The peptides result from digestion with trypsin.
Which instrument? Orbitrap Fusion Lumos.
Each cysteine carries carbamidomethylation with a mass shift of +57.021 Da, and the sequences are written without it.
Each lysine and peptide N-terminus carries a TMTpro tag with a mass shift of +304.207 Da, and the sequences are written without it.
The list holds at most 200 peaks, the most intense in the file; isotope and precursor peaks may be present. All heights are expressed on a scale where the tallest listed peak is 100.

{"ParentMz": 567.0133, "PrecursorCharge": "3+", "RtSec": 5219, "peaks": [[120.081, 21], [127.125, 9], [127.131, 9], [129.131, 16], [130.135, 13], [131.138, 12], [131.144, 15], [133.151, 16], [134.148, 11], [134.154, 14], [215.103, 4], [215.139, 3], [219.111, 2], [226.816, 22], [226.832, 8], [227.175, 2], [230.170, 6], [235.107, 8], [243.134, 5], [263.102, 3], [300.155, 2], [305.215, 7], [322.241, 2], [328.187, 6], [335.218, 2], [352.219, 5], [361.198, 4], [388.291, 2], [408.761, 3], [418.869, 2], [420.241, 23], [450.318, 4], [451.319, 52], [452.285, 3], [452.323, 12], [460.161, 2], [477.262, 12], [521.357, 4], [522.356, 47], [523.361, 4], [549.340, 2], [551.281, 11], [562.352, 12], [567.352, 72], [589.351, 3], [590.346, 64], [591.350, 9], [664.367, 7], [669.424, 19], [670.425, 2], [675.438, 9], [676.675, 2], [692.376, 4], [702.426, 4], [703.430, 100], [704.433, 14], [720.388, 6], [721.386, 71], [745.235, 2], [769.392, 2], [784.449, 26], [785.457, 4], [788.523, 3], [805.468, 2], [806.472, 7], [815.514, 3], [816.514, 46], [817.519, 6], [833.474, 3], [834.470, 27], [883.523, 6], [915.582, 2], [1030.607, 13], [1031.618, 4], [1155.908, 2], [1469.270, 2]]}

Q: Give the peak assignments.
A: 451.32 [y1+ +K], 522.36 [y2+ +A], 669.42 [y3+ +F], 335.22 [y3++], 784.45 [y4+ +D], 883.52 [y5+ +V], 420.24 [b1+ +N(deam)], 477.26 [b2+ +G], 590.35 [b3+ +I], 703.43 [b4+ +L], 816.51 [b5+ +L], 915.58 [b6+ +V], 1030.61 [b7+ +D], 562.35 [a3+], 675.44 [a4+], 788.52 [a5+], 215.10 [VD internal], 219.11 [FA internal], 227.18 [IL internal], 235.11 [DF-CO internal], 263.10 [DF internal], 328.19 [LVD internal], 120.08 [imm(F)], 305.22 [cleaved tag], 127.13 [tag reporter], 127.13 [tag reporter], 129.13 [tag reporter], 130.14 [tag reporter], 131.14 [tag reporter], 131.14 [tag reporter], 133.15 [tag reporter], 134.15 [tag reporter], 134.15 [tag reporter], 452.32 [y1+ isotope], 523.36 [y2+ isotope], 591.35 [b3+ isotope], 670.43 [y3+ isotope], 704.43 [b4+ isotope], 785.46 [y4+ isotope], 817.52 [b5+ isotope], 1031.62 [b7+ isotope]

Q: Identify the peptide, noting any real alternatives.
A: N(deam)GILLVDFAK
Confidence in the match: near certain

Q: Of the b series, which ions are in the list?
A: b1, b2, b3, b4, b5, b6 and b7.

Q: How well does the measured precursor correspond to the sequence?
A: The error is -1.9 ppm, given a calculated m/z of 567.0144.